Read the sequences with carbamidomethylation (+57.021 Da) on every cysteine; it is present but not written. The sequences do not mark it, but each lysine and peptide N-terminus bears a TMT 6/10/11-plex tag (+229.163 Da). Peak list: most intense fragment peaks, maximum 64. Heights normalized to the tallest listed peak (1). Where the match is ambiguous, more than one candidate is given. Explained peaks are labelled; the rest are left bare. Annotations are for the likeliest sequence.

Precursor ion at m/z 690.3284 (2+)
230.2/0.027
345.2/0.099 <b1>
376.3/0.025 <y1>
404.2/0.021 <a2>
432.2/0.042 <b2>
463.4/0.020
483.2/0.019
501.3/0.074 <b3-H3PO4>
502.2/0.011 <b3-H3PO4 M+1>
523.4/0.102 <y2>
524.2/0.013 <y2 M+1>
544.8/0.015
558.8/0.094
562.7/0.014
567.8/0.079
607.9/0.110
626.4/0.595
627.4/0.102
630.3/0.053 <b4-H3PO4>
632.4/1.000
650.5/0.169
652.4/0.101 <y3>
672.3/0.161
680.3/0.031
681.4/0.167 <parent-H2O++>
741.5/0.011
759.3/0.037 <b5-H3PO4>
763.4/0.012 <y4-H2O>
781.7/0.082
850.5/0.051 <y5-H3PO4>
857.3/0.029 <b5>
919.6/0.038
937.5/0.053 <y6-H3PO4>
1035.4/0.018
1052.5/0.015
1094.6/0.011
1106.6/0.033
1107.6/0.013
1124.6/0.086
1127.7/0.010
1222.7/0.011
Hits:
#1 DSS(ph)EEFK [near certain]
PTMs: phosphorylation on S3
Protein match: StAR-related lipid transfer protein 9 (STARD9, Q9P2P6)
Residues: 1989-1995

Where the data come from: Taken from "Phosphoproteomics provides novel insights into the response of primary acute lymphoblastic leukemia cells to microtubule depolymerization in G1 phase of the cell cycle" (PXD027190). Sample organism: Homo sapiens. Sample details: strain: ALL-5 primary acute lymphoblastic leukemia cells; material: cells (G1 phase, elutriated); health: acute lymphoblastic leukemia; medium: Iscove's Modified Dulbecco's Medium with supplements; extract: phosphopeptide enriched (TiO2 and Fe-NTA). Digestion: trypsin. Spectra from Orbitrap Fusion Lumos. Expect fragment mass errors of up to 0.5 m/z.